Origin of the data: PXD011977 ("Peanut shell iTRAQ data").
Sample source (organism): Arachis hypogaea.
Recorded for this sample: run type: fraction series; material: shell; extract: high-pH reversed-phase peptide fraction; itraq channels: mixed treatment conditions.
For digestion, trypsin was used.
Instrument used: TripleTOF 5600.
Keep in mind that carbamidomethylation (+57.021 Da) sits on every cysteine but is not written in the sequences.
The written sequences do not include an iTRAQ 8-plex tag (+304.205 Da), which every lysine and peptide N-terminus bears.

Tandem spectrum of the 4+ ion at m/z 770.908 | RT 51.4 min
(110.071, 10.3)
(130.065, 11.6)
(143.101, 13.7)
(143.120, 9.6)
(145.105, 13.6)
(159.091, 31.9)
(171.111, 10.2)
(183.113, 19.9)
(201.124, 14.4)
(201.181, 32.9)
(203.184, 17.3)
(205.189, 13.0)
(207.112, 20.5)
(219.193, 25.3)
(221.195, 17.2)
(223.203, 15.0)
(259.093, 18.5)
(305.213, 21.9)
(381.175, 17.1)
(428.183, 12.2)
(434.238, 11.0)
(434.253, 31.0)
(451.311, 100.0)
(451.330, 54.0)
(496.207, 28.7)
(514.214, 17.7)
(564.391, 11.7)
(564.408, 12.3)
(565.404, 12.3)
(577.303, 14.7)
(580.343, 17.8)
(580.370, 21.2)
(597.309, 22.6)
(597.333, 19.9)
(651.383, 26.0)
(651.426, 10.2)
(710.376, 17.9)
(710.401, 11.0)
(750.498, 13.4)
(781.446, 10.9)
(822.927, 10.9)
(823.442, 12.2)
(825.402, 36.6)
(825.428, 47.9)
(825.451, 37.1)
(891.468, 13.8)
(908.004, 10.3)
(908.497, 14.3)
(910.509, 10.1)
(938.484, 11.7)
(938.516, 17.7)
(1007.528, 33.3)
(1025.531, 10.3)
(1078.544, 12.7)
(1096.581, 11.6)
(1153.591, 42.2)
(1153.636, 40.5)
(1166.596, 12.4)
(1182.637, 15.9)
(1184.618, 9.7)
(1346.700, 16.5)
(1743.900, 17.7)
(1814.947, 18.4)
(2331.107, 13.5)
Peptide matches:
1. EYLDLSAGIAVNALGHGDTEWLK [0.99]
Theoretical neutral mass: 3079.6440 Da | Explained intensity: 38% | Cleavages seen: 14 of 22 | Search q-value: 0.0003 | Source protein: acetylornithine transaminase (Ahy_B09g095321, A0A444XDG6) | Location: 106-128 | Observed mass: 3079.603 Da | Residues whose order the peaks leave open: N12-L14, G15-W21
Marked peaks:
  451.31 y(1)
  564.41 y(2)
  1346.70 y(9)
  822.93 y(12)++
  1743.90 y(13)
  1814.95 y(14)
  908.00 y(14)++
  434.25 b(1)
  597.31 b(2)
  710.40 b(3)
  825.43 b(4)
  938.52 b(5)
  1025.53 b(6)
  1096.58 b(7)
  1153.59 b(8)
  1007.53 b(6)-H2O
  910.51 a(5)
  110.07 imm H
  159.09 imm W
  305.21 tag ion